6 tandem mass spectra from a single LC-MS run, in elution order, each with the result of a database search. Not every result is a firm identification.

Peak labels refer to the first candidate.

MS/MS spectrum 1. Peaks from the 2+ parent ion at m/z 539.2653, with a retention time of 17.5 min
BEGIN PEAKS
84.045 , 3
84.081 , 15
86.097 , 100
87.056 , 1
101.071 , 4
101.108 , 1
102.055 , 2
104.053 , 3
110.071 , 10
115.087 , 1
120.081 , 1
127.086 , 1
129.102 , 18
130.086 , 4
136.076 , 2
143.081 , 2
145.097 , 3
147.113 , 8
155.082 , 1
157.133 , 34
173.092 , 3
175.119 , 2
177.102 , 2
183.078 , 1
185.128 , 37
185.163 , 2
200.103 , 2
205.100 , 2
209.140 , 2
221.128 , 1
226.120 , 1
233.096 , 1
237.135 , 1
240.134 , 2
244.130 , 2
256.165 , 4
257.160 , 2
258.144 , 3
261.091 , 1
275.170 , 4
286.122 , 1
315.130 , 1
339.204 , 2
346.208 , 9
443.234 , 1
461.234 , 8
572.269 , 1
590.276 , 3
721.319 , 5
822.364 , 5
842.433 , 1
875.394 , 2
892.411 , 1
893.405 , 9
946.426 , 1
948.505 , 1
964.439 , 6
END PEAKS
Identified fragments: 147.11 (y1 +K); 275.17 (y2 +Q); 346.21 (y3 +A); 461.23 (y4 +N(deam)); 590.28 (y5 +E); 721.32 (y6 +M); 822.36 (y7 +T); 893.41 (y8 +A); 964.44 (y9 +A); 185.13 (b2 +IA); 256.17 (b3 +A); 129.10 (y1-H2O); 130.09 (y1-NH3); 257.16 (y2-H2O); 258.14 (y2-NH3); 572.27 (y5-H2O); 875.39 (y8-H2O); 946.43 (y9-H2O); 339.20 (b4-H2O); 157.13 (a2); 115.09 (internal AA-CO); 143.08 (internal AA); 145.10 (internal AT-CO); 155.08 (internal AT-H2O); 173.09 (internal AT); 200.10 (internal AQ); 205.10 (internal TM-CO); 226.12 (internal AAT-H2O); 233.10 (internal TM); 244.13 (internal AAT); 261.09 (internal ME); 315.13 (internal N(deam)AQ); 84.05 (imm(E-H2O)); 84.08 (imm(K-NH3)); 86.10 (imm(L/I)); 101.07 (imm(Q)); 101.11 (imm(K)); 102.06 (imm(E)); 104.05 (imm(M))
Peptide matches:
* IAATMEN(deam)AQK 0.99
Elemental formula: C44H76N12O17S
Monoisotopic mass: 1076.5172 Da
Protein match: Maltose/maltodextrin-binding periplasmic protein (malE, P0AEY0)

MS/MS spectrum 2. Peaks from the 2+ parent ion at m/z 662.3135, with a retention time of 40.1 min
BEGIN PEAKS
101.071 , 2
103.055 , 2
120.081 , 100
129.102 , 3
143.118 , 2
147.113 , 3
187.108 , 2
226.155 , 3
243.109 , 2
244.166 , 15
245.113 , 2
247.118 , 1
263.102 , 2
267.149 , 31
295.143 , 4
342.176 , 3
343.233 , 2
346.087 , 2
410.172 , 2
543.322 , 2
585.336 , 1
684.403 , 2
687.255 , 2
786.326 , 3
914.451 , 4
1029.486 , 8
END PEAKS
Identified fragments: 147.11 (y1 +K); 244.17 (y2 +P); 343.23 (y3 +V); 585.34 (y5 +NQ); 684.40 (y6 +V); 914.45 (y8 +N(deam)D); 1029.49 (y9 +D); 295.14 (b2 +FF); 410.17 (b3 +D); 129.10 (y1-H2O); 226.16 (y2-H2O); 267.15 (a2); 243.11 (internal NQ); 263.10 (internal FD); 342.18 (internal VNQ); 346.09 (internal DN(deam)D); 101.07 (imm(Q)); 120.08 (imm(F))
Peptide matches:
* FFDN(deam)DVNQVPK 0.95
Elemental formula: C60H86N14O20
Monoisotopic mass: 1322.6143 Da
Protein match: Glucosamine-6-phosphate deaminase (nagB, P0A760)

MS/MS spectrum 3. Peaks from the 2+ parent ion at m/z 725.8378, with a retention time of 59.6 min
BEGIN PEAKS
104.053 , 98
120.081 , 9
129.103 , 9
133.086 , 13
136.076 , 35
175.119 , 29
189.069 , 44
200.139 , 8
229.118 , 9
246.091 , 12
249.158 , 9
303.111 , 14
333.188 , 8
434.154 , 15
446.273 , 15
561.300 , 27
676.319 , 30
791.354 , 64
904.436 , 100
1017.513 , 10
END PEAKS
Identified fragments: 175.12 (y1 +R); 333.19 (y3 +TG); 446.27 (y4 +I); 561.30 (y5 +D); 676.32 (y6 +D); 791.35 (y7 +N(deam)); 904.44 (y8 +I); 1017.51 (y9 +I); 189.07 (b2 +MG); 434.15 (b4 +MN); 229.12 (internal IN(deam)); 246.09 (internal MN); 303.11 (internal GMN); 104.05 (imm(M))
Peptide matches:
* MGMNIIN(deam)DDITGR 0.99
Elemental formula: C58H99N17O22S2
Monoisotopic mass: 1449.6592 Da
Protein match: Protein/nucleic acid deglycase HchA (hchA, Q8XB78)

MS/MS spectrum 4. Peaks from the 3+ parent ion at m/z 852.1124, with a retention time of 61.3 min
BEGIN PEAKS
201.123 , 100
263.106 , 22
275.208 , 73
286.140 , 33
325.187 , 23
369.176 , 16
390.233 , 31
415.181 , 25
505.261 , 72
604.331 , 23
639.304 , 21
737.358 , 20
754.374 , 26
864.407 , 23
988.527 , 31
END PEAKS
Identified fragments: 275.21 (y2 +KK); 390.23 (y3 +D); 505.26 (y4 +N(deam)); 604.33 (y5 +V); 988.53 (y9); 201.12 (b2 +TV); 286.14 (internal N(deam)GL); 325.19 (internal PVQ); 415.18 (internal N(deam)GLE)
Peptide matches:
* TVN(deam)GLEPVQQGEITVDGIVVN(deam)DKK 0.75
* none of these 0.25

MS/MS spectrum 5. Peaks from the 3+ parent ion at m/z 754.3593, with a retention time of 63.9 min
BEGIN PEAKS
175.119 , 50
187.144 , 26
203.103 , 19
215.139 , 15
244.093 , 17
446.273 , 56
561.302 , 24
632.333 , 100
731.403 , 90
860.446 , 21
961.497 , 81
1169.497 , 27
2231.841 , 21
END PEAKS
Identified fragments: 175.12 (y1 +R); 446.27 (y4 +GTL); 561.30 (y5 +D); 632.33 (y6 +A); 731.40 (y7 +V); 860.45 (y8 +E); 961.50 (y9 +T); 1169.50 (b11-H2O); 187.14 (internal TL-CO); 215.14 (internal TL); 244.09 (internal ADG)
Peptide matches:
* FAHSN(deam)GQLN(deam)DTLTEVADGTLR 0.80
* FAHSN(deam)GQ(deam)LNDTLTEVADGTLR 0.10
* none of these 0.10
The site of the modification is ambiguous.
Protein match: NADPH:quinone oxidoreductase MdaB (mdaB, P0AEY7)

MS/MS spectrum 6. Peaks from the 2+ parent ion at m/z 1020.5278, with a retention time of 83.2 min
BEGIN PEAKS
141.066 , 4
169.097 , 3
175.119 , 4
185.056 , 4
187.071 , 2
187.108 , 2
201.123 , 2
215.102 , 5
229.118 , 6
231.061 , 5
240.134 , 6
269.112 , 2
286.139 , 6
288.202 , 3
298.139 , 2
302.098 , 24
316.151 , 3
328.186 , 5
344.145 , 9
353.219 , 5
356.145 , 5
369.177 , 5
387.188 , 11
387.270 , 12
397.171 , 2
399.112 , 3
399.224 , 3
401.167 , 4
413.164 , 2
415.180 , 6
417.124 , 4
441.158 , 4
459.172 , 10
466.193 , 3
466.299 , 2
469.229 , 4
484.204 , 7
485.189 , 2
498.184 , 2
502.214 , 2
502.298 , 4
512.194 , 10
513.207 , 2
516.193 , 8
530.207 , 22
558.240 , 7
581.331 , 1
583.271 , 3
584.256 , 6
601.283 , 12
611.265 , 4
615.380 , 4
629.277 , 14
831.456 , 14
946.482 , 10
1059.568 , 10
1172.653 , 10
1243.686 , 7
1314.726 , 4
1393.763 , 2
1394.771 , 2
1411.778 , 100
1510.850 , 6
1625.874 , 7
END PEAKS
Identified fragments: 175.12 (y1 +R); 288.20 (y2 +L); 387.27 (y3 +V); 502.30 (y4 +D); 615.38 (y5 +I); 831.46 (y7 +SE); 946.48 (y8 +D); 1059.57 (y9 +I); 1172.65 (y10 +L); 1243.69 (y11 +A); 1314.73 (y12 +A); 1411.78 (y13 +P); 1510.85 (y14 +V); 1625.87 (y15 +D); 187.07 (b2 +AN(deam)); 302.10 (b3 +D); 415.18 (b4 +I); 530.21 (b5 +D); 629.28 (b6 +V); 1393.76 (y13-H2O); 397.17 (b4-H2O); 512.19 (b5-H2O); 611.27 (b6-H2O); 387.19 (a4); 502.21 (a5); 601.28 (a6); 169.10 (internal PA); 187.11 (internal DV-CO); 201.12 (internal DI-CO); 215.10 (internal DV); 229.12 (internal DI); 231.06 (internal N(deam)D); 240.13 (internal PAA); 298.14 (internal IDS-H2O); 316.15 (internal IDS); 328.19 (internal IDV); 344.15 (internal N(deam)DI); 353.22 (internal PAAL); 459.17 (internal N(deam)DID); 466.30 (internal PAALI); 581.33 (internal PAALID); 1394.77 (y13-H2O 13C)
Peptide matches:
* AN(deam)DIDVPAALIDSEIDVLR 0.98
Elemental formula: C88H146N22O33
Monoisotopic mass: 2039.0423 Da
Protein match: Trigger factor (tig, P0A851)

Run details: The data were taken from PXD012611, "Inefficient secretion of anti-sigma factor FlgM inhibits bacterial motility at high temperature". Sampled organism(s): Escherichia coli. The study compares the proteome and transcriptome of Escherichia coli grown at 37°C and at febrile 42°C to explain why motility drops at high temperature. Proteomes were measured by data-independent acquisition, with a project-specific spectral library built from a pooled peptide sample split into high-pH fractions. Peptides were produced with trypsin as the protease. The peptides were measured on Q Exactive.